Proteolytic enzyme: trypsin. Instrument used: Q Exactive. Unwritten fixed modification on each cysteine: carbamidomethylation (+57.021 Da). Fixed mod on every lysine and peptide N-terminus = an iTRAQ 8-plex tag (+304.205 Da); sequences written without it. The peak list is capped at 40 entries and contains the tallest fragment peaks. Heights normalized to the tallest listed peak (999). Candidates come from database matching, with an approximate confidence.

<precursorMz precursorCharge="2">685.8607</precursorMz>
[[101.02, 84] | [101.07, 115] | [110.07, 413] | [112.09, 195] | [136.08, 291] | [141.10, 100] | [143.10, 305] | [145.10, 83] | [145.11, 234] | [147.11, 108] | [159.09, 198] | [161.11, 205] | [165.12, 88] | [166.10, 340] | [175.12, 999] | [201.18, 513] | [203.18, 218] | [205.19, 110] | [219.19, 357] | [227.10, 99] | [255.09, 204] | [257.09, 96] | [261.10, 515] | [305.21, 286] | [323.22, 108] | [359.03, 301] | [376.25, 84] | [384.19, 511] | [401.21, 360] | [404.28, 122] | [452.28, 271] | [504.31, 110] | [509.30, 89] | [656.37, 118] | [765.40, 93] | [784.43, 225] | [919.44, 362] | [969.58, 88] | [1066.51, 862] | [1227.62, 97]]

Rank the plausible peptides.
FGFQWPER (prob. 98%)

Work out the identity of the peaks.
175.12 y1 | 401.21 y3 | 919.44 y7 | 452.28 b1 | 509.30 b2 | 656.37 b3 | 784.43 b4 | 384.19 y3-NH3 | 101.07 Q immonium | 112.09 R-NH3 immonium | 159.09 W immonium | 305.21 intact tag

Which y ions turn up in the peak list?
y1, y3 and y7.

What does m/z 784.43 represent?
mz=784.43; ion=b4; description=the first 4 residues (FGFQ), charge 1+

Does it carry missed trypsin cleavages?
Zero missed sites.